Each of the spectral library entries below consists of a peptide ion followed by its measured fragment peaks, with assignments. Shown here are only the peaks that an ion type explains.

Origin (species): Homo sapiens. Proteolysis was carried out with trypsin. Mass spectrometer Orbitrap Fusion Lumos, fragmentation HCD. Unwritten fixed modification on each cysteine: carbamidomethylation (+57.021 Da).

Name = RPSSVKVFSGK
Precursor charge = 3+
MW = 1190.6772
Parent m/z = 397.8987
n m/z abundance ion
1 120.081 16 Imm-F
2 129.102 100 y1-H2O
3 130.086 16 y1-NH3
4 147.113 19 y1
5 186.124 7 y2-H2O
6 187.107 6 y2-NH3
7 204.134 10 y2
8 291.165 19 y3
9 333.200 3 y6++
10 368.726 6 b7-H2O++
11 369.223 3 b7-NH3++
12 377.732 7 b7++
13 410.214 3 b4-H2O
14 420.224 4 y4-H2O
15 428.223 15 b4
16 438.232 23 y4
17 499.298 24 a5
18 527.291 22 b5
19 537.305 18 y5
20 647.381 3 y6-H2O
21 655.384 15 b6
22 665.403 12 y6
$$$$
Estimated probability: 99%

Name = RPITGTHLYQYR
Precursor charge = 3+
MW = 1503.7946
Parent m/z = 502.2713
n m/z abundance ion
1 136.076 24 Imm-Y
2 157.108 9 y1-H2O
3 175.118 22 y1
4 338.181 6 y2
5 373.210 14 b7-H2O++
6 382.213 67 b7++
7 438.757 21 b8++
8 440.225 20 y6++
9 466.238 20 y3
10 496.264 41 precursor-H2O+++
11 520.286 5 b9++
12 525.315 7 b5
13 584.318 6 b10++
14 598.368 8 a6
15 608.349 15 b6-H2O
16 626.361 52 b6
17 629.303 100 y4
18 666.330 5 y11-NH3++
19 674.852 10 y11++
20 742.387 77 y5
21 763.424 24 b7
22 879.448 5 y6
$$$$
Estimated probability: 99%